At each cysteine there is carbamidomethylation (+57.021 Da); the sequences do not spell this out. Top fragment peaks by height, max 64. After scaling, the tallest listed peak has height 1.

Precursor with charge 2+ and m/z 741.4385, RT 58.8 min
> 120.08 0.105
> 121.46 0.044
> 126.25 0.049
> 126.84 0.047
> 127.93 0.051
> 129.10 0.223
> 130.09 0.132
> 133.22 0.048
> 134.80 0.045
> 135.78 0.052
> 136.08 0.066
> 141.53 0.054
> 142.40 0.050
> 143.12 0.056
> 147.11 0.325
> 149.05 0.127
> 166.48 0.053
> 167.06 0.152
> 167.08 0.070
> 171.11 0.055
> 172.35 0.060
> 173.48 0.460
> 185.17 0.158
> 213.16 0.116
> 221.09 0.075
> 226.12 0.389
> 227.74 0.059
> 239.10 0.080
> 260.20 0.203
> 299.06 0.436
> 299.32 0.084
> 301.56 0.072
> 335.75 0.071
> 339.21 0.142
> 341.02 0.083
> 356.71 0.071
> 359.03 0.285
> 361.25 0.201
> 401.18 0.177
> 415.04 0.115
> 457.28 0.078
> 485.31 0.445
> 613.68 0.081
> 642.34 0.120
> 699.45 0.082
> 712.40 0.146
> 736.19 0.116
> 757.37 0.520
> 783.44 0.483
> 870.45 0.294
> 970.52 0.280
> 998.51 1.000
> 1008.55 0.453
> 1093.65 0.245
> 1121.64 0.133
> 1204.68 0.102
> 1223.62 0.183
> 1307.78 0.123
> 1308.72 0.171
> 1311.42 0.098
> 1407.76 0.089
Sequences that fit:
- REDLVVAPAGITLK (prob. 0.99)
Elemental formula: C66H116N18O20; Mass error: +0.8 ppm; Protein's organism: Homo sapiens; Observed mass: 1480.862 Da; Stretches of unproven order: R1-D3, L4-V6, P8-G10
Peaks accounted for: {"129.10": "y1-H2O", "130.09": "y1-NH3", "147.11": "y1", "226.12": "internal PAG", "260.20": "y2", "339.21": "internal VAPA", "361.25": "y3", "401.18": "b3", "699.45": "y7", "712.40": "b6", "783.44": "b7", "1008.55": "b10", "1093.65": "a11", "1121.64": "b11", "1204.68": "b12-H2O"}

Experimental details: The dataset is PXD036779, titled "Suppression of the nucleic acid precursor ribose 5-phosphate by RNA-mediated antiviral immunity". Sample: Homo sapiens. GFP-Trap capture from RIPA lysates; TCEP/CAA reduction-alkylation, trypsin digestion; nanoLC on Acclaim PepMap C18 (50 cm), 98 min gradient; Orbitrap Fusion Tribrid, DDA; Byonic search for phosphosites. Sample details: strain: HEK293 (PKR suppressed); material: cells; time: 48 h after transfection; extract: GFP-Trap pull-down, tryptic digest. Digestion enzyme: trypsin. The mass spectrometer used for acquisition was Orbitrap Fusion.